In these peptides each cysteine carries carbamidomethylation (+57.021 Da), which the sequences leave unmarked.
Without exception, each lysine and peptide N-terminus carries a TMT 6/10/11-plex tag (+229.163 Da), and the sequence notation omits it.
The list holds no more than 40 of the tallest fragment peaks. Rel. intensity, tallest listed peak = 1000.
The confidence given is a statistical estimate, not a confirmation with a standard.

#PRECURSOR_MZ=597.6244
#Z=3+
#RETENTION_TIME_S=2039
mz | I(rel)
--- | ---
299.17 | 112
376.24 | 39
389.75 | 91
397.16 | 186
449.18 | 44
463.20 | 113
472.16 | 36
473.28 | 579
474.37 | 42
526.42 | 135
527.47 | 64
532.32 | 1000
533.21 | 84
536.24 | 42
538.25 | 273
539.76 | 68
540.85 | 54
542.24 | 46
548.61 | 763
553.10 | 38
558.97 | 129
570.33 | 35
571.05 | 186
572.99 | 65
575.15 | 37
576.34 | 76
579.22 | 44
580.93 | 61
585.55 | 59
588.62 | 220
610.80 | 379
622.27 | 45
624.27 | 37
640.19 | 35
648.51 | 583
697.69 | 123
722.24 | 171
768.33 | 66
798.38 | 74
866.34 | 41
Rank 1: S(ph)PQRFPES(ph)PK, 0.99
Formula: C68[13C]8H123N17[15N]2O26P2 | Intensity explained: 28% | Bond coverage: 6 of 9 | Measured neutral mass: 1789.851 Da | Stretches of unproven order: P2-Q3, P6-S8
Matched peaks: 376.24 = y1, 473.28 = y2, 866.34 = y5, 585.55 = y7 2+, 697.69 = y9 2+, 397.16 = b1, 389.75 = b4 2+, 542.24 = y3-H3PO4, 536.24 = y7-H3PO4 2+, 610.80 = b8-H3PO4 2+, 463.20 = b5 2+ or b6-H3PO4 2+, 474.37 = y2 M+1

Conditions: Taxonomy: Homo sapiens. Nuclear/cytosolic fractionation; LysC/trypsin digestion, TMT labelling and pooling, Fe-NTA phosphopeptide enrichment, high-pH reversed-phase fractionation (6 fractions); nanoLC on Accucore150 C18, Orbitrap Fusion Lumos, SPS-MS3 TMT. Sample conditions: strain: HEK293T; material: cells; extract: phosphopeptide enrichment (Fe-NTA); fraction: 3. Proteolytic enzyme: trypsin. Acquisition: CID on Orbitrap Fusion Lumos. MS2 resolution: low (0.5 m/z tolerance).